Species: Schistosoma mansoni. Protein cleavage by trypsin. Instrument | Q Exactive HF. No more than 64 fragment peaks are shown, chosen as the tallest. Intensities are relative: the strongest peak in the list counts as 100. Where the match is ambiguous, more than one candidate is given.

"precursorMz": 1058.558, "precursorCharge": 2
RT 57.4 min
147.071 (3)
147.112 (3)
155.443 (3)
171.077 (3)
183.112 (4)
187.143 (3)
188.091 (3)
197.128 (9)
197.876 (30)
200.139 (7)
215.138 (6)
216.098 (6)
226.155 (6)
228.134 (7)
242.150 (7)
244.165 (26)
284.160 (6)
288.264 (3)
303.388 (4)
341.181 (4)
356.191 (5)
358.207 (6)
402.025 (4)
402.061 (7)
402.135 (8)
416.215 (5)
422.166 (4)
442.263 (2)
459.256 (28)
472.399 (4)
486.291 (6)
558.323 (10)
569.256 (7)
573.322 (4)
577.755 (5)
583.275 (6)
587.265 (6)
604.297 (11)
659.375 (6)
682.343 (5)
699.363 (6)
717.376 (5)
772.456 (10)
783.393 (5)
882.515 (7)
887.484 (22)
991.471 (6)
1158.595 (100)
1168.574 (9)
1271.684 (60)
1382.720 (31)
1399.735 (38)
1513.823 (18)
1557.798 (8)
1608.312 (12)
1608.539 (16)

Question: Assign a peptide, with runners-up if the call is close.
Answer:
- LTSSTNIQIVGDDLTVTNPK (secure)

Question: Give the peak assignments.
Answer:
mz,ion
147.112,y(1)
187.143,a(2)
197.128,b(2)-H2O
200.139,internal NI-CO
215.138,b(2)
216.098,internal TN
226.155,y(2)-H2O
228.134,internal NI
242.150,internal IQ
244.165,y(2)
284.160,b(3)-H2O
341.181,y(3)-NH3
356.191,internal NIQ
358.207,y(3)
416.215,internal STNI
459.256,y(4)
558.323,y(5)
587.265,b(6)-NH3
604.297,b(6)
659.375,y(6)
699.363,b(7)-H2O
717.376,b(7)
772.456,y(7)
887.484,y(8)
1158.595,y(11)
1271.684,y(12)
1382.720,y(13)-NH3
1399.735,y(13)

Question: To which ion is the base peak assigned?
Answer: m/z 1158.595, ion y(11), the last 11 residues (VGDDLTVTNPK), charge 1+.

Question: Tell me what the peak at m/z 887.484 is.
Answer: m/z 887.484 is labelled y(8), which refers to the last 8 residues (DLTVTNPK), charge 1+.

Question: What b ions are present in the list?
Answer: b2, b6 and b7.